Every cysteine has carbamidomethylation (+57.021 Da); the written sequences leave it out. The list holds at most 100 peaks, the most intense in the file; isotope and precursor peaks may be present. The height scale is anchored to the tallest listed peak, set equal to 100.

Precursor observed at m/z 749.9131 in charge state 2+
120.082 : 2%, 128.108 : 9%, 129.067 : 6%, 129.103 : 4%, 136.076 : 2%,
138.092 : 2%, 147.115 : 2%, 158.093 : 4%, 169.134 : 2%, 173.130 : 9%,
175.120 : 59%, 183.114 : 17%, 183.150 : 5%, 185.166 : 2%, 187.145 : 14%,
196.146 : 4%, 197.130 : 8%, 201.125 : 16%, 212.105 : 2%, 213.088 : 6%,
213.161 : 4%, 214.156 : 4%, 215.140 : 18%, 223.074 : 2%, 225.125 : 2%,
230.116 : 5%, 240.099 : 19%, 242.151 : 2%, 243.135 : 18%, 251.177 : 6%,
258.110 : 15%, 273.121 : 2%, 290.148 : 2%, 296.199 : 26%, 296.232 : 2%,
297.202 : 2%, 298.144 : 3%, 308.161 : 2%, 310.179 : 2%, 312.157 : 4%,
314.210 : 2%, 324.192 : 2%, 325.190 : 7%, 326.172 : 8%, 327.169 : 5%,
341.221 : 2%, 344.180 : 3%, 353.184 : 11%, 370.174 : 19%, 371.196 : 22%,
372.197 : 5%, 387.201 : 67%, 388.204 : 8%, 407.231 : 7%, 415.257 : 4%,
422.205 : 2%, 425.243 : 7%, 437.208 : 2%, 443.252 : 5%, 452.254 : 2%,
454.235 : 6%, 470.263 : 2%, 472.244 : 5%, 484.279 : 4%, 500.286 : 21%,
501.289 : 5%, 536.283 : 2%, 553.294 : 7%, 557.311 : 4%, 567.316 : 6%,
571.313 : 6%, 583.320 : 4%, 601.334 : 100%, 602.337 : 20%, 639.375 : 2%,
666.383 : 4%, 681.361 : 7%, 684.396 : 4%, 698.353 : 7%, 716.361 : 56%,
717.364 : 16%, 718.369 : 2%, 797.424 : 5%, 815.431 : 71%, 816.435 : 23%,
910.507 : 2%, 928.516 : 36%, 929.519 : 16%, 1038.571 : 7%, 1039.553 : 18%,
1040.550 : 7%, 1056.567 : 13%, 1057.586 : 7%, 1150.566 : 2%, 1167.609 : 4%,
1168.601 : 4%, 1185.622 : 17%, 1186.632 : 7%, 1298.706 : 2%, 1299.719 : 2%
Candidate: VTIEQIVDTLPDR
Chance of being right: 0.99
Other contenders: n/a
Precursor mass error: +5.2 ppm
Source protein: Polyunsaturated fatty acid 5-lipoxygenase (ALOX5, P09917)
Position in protein: 583-595
Neutral mass: 1497.812 Da
Order not shown by the fragments: V1-T2
Peak assignments: 158.093 -> y1-NH3, 173.130 -> a2, 175.120 -> y1, 183.114 -> b2-H2O, 185.166 -> IV-CO internal, 187.145 -> TI-CO internal, 197.130 -> TI-H2O internal, 201.125 -> b2, 213.088 -> PD internal, 213.161 -> IV internal, 214.156 -> QI-CO internal, 215.140 -> TI internal, 225.125 -> IE-H2O internal, 230.116 -> EQ-CO internal, 240.099 -> EQ-H2O internal, 242.151 -> QI internal, 243.135 -> IE internal, 258.110 -> EQ internal, 273.121 -> y2-NH3, 290.148 -> y2, 296.199 -> b3-H2O, 297.202 -> b3-H2O iso1, 314.210 -> b3, 326.172 -> LPD internal, 341.221 -> QIV internal, 353.184 -> IEQ-H2O internal, 370.174 -> y3-NH3, 371.196 -> IEQ internal, 372.197 -> IEQ internal iso1, 387.201 -> y3, 388.204 -> y3 iso1, 415.257 -> a4, 425.243 -> b4-H2O, 443.252 -> b4, 470.263 -> EQIV internal, 472.244 -> TIEQ internal, 484.279 -> IEQI internal, 500.286 -> y4, 501.289 -> y4 iso1, 571.313 -> b5, 583.320 -> y5-H2O, 601.334 -> y5, 602.337 -> y5 iso1, 666.383 -> b6-H2O, 684.396 -> b6, 698.353 -> y6-H2O, 716.361 -> y6, 717.364 -> y6 iso1, 718.369 -> y6 iso2, 797.424 -> y7-H2O, 815.431 -> y7, 816.435 -> y7 iso1, 910.507 -> y8-H2O, 928.516 -> y8, 929.519 -> y8 iso1, 1038.571 -> y9-H2O, 1039.553 -> y9-NH3, 1040.550 -> y9-NH3 iso1, 1056.567 -> y9, 1167.609 -> y10-H2O, 1168.601 -> y10-NH3, 1185.622 -> y10, 1186.632 -> y10 iso1, 1298.706 -> y11, 1299.719 -> y11 iso1

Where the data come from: Origin (species): Homo sapiens. The fragmentation method was HCD.